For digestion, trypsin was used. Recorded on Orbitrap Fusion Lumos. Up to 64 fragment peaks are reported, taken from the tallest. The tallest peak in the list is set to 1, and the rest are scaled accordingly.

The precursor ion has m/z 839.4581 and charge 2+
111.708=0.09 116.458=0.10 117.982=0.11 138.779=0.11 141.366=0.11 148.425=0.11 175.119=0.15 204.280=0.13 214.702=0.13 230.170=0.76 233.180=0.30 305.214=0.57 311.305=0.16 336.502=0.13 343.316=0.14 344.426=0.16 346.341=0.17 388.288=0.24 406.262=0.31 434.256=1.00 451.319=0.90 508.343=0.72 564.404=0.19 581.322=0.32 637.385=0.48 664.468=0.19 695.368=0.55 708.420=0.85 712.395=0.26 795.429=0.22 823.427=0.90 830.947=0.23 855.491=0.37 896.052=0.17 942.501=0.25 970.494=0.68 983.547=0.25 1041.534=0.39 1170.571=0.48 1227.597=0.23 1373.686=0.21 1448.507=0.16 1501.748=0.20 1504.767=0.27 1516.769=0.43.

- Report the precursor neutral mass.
  1676.902 Da, found by subtracting 1.00728 from the m/z and multiplying the difference by 2.

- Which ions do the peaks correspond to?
  - 451.32: y1
- 508.34: y2
- 637.39: y3
- 708.42: y4
- 855.49: y5
- 983.55: y6
- 434.26: b1
- 581.32: b2
- 695.37: b3
- 823.43: b4
- 970.49: b5
- 1041.53: b6
- 1170.57: b7
- 1227.60: b8
- 406.26: a1
- 795.43: a4
- 942.50: a5
- 830.95: precursor-NH3^2
- 305.21: cleaved tag

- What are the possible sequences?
  1. (tmtpro)-EFNQFAEGK(tmtpro) 0.99